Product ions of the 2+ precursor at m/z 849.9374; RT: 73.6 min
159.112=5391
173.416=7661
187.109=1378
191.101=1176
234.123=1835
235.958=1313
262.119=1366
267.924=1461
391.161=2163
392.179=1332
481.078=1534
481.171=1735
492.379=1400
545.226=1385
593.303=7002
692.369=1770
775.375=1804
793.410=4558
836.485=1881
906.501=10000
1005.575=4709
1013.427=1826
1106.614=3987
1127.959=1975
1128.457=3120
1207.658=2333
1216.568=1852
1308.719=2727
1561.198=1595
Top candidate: NFETTTVITVPTGYR
ID confidence: 99%
Next best: none
PTMs: none
Theoretical neutral mass: 1697.8625 Da
Mass error: -1.3 ppm
Matched intensity: 54%
Backbone bonds with an ion: 9 of 14
From protein: Complement C1r subcomponent (C1R, P00736)
Protein positions: 41-55
Protein's organism: Homo sapiens
Neutral mass: 1697.860 Da
Peptide ends: one end was not made by the enzyme
Identified fragments:
159.112=5391 [unassigned]
173.416=7661 [unassigned]
187.109=1378 [unassigned]
191.101=1176 [unassigned]
234.123=1835 [a2]
235.958=1313 [unassigned]
262.119=1366 [b2]
267.924=1461 [unassigned]
391.161=2163 [b3]
392.179=1332 [unassigned]
481.078=1534 [unassigned]
481.171=1735 [unassigned]
492.379=1400 [unassigned]
545.226=1385 [unassigned]
593.303=7002 [y5]
692.369=1770 [y6]
775.375=1804 [b7-H2O]
793.410=4558 [y7]
836.485=1881 [unassigned]
906.501=10000 [y8]
1005.575=4709 [y9]
1013.427=1826 [unassigned]
1106.614=3987 [y10]
1127.959=1975 [unassigned]
1128.457=3120 [unassigned]
1207.658=2333 [y11]
1216.568=1852 [unassigned]
1308.719=2727 [y12]
1561.198=1595 [unassigned]

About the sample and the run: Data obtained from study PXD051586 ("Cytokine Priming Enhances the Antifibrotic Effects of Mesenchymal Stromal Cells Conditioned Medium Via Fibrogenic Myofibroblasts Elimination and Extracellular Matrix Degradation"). Species of origin: Homo sapiens. Sample details: strain: adipose-derived mesenchymal stromal cells; material: conditioned medium; treatment: none (resting); extract: proteins retained on 3 kDa filter. Proteolysis: trypsin. Data were collected on Orbitrap Fusion.